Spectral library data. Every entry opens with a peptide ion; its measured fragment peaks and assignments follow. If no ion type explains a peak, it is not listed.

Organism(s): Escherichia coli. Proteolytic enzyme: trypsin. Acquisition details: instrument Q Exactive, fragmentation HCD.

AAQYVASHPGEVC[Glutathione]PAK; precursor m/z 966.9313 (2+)
143.081 23 b2+
147.113 17 y1+
200.103 15 internal-AQ
218.150 11 y2+
235.144 7 internal-YV-CO
263.137 9 internal-YV
271.140 100 b3+
284.124 9 internal-PGE
292.138 21 internal-HPG
296.135 10 internal-ASH
297.190 8 y3-H2O+
315.202 58 y3+
334.176 8 internal-YVA
363.167 8 internal-AQY
383.191 8 internal-PGEV
406.208 20 a4+
434.202 53 b4+
462.236 8 internal-AQYV
533.271 22 b5+
604.310 9 b6+
723.280 11 y4+
800.403 18 a8+
810.388 19 b8-H2O+
822.350 8 y5+
823.357 9 y13-NH3++
828.398 17 b8+
1087.454 9 y8-H2O+
1105.464 57 y8+
1111.512 8 b11+
1210.585 8 b12+
1242.523 8 y9+
1329.558 13 y10+
1400.591 22 y11+
1499.658 11 y12+
Estimated probability: 90%

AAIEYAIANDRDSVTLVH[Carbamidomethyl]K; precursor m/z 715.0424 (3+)
147.113 64 y1+
256.164 22 b3+
341.192 56 y2+
556.317 21 y9++
706.373 79 y12++
762.908 37 y13++
789.425 42 y14-H2O++
798.428 76 y14++
879.959 95 y15++
917.479 31 b9+
944.481 86 y16++
1032.509 100 b10+
Estimated probability: 90%

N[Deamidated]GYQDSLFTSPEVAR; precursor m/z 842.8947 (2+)
120.081 12 Imm-F
136.076 100 Imm-Y
145.061 3 a2+
158.092 3 y1-NH3+
173.055 4 b2+
175.119 20 y1+
201.123 6 internal-SL
227.102 7 internal-PE
244.092 13 internal-QD
246.156 9 y2+
292.129 13 internal-YQ
308.124 9 a3+
313.114 5 internal-QDS-H2O
314.135 3 internal-SPE
318.109 5 b3-H2O+
326.171 6 internal-PEV
331.125 4 internal-QDS
336.119 10 b3+
345.224 13 y3+
407.156 7 internal-YQD
447.149 3 b4-NH3+
464.177 12 b4+
554.293 7 y5-NH3+
571.319 35 y5+
579.204 5 b5+
648.223 4 b6-H2O+
658.352 32 y6+
666.236 3 b6+
666.331 3 y12-H2O++
759.398 53 y7+
888.455 4 y8-H2O+
889.441 3 y8-NH3+
906.467 83 y8+
1019.550 28 y9+
1088.569 3 y10-H2O+
1106.583 38 y10+
1203.601 4 y11-H2O+
1221.610 39 y11+
1332.640 7 y12-NH3+
1349.670 7 y12+
Estimated probability: 98%